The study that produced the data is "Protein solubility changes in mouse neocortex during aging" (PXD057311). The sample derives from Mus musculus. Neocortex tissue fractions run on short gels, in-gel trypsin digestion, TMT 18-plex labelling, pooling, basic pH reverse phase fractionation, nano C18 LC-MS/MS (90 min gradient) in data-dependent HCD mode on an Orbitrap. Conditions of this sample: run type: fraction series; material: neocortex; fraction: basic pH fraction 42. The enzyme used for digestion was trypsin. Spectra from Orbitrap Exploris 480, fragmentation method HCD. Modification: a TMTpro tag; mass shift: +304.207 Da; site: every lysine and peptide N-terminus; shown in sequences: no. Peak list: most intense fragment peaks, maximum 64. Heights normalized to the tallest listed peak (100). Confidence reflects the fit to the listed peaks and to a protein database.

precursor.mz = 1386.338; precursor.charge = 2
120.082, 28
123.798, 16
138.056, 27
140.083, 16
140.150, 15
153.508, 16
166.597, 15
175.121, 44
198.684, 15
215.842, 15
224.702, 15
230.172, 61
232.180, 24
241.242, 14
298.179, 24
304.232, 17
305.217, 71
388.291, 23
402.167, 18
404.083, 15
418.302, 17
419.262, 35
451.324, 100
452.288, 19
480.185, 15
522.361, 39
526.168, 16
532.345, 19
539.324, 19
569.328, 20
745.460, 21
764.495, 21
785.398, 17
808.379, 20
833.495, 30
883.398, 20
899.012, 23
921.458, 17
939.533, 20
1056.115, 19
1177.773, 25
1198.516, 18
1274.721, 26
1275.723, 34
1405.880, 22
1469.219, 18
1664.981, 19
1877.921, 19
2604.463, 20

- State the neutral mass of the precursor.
  M = (m/z − 1.00728) × 2 = 2770.661 Da.

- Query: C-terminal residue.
  K (lysine).

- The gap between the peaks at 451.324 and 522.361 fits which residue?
  The distance between the peaks is 71.037, which fits the residue mass of alanine (A), 71.037.

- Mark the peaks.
  - cleaved tag, 305.217
- b1, 419.262
- y1, 451.324
- y2, 522.361
- b2, 532.345
- b4, 745.460
- y4, 764.495
- b5, 1177.773
- b7, 1405.880
- b9, 1664.981

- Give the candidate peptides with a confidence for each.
  NLVNKEVMQMLVELAK (confidence 99%)

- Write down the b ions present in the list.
  b1, b2, b4, b5, b7 and b9.

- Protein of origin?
  Glucose-6-phosphate isomerase (Gpi, P06745), residues 58 to 73; the same sequence is also encoded elsewhere (other genes: 1).

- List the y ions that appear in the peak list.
  y1, y2 and y4.

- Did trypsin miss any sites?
  Cleavage was missed after K5, for a total of 1.